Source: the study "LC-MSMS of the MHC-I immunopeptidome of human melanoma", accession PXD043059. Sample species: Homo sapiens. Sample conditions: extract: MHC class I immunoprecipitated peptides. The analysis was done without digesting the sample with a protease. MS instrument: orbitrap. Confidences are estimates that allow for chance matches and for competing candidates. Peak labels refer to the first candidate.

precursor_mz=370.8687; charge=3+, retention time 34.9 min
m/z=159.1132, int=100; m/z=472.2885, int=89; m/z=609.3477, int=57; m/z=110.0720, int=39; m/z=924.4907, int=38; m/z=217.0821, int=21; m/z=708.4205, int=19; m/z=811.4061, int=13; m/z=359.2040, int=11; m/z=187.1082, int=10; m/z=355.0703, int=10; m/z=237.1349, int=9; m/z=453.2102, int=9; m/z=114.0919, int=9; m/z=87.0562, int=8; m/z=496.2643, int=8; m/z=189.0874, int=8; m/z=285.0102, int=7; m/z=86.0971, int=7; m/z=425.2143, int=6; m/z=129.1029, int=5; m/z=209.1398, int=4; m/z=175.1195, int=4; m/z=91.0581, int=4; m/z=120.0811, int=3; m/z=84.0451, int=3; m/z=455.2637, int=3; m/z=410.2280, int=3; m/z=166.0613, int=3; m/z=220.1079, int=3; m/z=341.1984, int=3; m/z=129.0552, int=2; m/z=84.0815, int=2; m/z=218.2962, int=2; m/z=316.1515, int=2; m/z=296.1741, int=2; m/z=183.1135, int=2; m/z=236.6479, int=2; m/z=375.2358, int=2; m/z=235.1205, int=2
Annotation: 375.2358 (y3 +SRL), 472.2885 (y4 +P), 236.6479 (y4(2+)), 609.3477 (y5 +H), 708.4205 (y6 +V), 924.4907 (y8 +SE), 187.1082 (b2 +SV), 114.0919 (y1-H2O), 455.2637 (y4-NH3), 296.1741 (y5-H2O(2+)), 410.2280 (y7-H2O(2+)), 159.1132 (a2), 189.0874 (int. SE-CO), 209.1398 (int. VH-CO), 217.0821 (int. SE), 235.1205 (int. HP), 237.1349 (int. VH), 316.1515 (int. VSE), 453.2102 (int. SEVH), 84.0451 (Imm-E-H2O), 86.0971 (Imm-L/I), 110.0720 (Imm-H)
Peptide: SVSEVHPSRL (99%)
Modifications: none
Calculated mass: 1109.5829 Da
Mass error: +1.2 ppm
Backbone bonds with an ion: 5 of 9
From protein: Signal transducer and activator of transcription 1-alpha/beta (STAT1, P42224)
Location: 708-717
Species: Homo sapiens
Measured neutral mass: 1109.584 Da
Order not fixed by the main ion series: S1-V2, S3-E4, S8-L10